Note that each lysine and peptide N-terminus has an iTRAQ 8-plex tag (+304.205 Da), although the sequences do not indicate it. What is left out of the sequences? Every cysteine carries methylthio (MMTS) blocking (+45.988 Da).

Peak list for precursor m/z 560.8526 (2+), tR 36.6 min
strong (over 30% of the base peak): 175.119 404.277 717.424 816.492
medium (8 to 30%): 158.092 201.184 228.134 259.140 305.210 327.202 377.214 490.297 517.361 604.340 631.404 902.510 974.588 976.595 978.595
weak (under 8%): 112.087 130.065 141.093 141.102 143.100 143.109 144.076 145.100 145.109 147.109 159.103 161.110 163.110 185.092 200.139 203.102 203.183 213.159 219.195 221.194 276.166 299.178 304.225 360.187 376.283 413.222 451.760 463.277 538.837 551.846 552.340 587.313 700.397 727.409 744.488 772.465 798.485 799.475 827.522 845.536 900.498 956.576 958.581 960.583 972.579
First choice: VLNITTR - uncertain, 50%; alternatively VINLTTR - uncertain, 50%
The sequence fits with Ile and with Leu.
Measured neutral mass: 1119.691 Da
What each peak is (best match):
112.087	imm R-NH3
158.092	y1-NH3
175.119	y1
185.092	TT-H2O internal
200.139	LN-CO internal
203.102	TT internal
228.134	LN internal
259.140	y2-NH3
276.166	y2
305.210	whole tag
360.187	y3-NH3
376.283	a1
377.214	y3
404.277	b1
490.297	y4
517.361	b2
551.846	precursor-H2O(2+)
552.340	precursor-NH3(2+)
587.313	y5-NH3
604.340	y5
631.404	b3
700.397	y6-NH3
717.424	y6
744.488	b4
827.522	b5-H2O
845.536	b5

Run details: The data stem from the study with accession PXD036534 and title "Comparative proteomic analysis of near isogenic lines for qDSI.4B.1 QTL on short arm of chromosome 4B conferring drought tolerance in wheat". Biological source: Triticum aestivum. Sample details: strain: near-isogenic line pair qDSI.4B.1-8; material: flag leaf; time: 7 days after anthesis; fraction: 8. Peptides were generated by digestion with trypsin. Instrument: Q Exactive HF.